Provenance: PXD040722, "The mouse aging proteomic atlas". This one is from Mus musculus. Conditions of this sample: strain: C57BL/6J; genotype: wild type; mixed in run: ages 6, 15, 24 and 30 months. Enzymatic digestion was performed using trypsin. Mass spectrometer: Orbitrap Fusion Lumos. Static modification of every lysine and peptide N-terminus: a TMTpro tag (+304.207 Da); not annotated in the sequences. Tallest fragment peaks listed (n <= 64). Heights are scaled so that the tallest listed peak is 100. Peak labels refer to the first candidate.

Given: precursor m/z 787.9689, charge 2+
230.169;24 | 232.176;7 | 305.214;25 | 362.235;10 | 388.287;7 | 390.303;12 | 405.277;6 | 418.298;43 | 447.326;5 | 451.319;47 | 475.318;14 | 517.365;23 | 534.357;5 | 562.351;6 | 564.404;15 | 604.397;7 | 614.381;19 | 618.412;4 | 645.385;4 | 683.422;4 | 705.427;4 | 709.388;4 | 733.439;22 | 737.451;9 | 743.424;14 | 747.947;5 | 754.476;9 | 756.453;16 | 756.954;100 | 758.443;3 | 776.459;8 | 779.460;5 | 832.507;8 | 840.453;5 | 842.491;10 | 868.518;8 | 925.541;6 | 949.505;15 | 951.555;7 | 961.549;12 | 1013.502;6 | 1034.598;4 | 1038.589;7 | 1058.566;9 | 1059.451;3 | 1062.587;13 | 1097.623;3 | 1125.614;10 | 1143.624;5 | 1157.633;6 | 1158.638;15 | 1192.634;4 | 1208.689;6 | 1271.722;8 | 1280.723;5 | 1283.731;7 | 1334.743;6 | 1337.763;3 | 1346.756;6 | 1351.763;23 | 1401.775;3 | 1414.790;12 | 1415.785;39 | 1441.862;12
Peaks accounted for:
mz,ion
451.32,y1
614.38,y2
743.42,y3
842.49,y4
1058.57,y6
1157.63,y7
418.30,b1
517.37,b2
604.40,b3
733.44,b4
832.51,b5
961.55,b6
390.30,a1
779.46,prec-NH3^2+
305.21,cleaved tag
Suggested sequence: LVSEVEYK - 99%
Modified residues: only the fixed ones; Theoretical neutral mass: 1573.9213 Da; Mass error: +1.3 ppm; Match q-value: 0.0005; Protein match: Nebulin-related-anchoring protein (Nrap, Q80XB4); Location: 364-371; Organism: Mus musculus; Observed mass: 1573.923 Da; Stretches of unproven order: none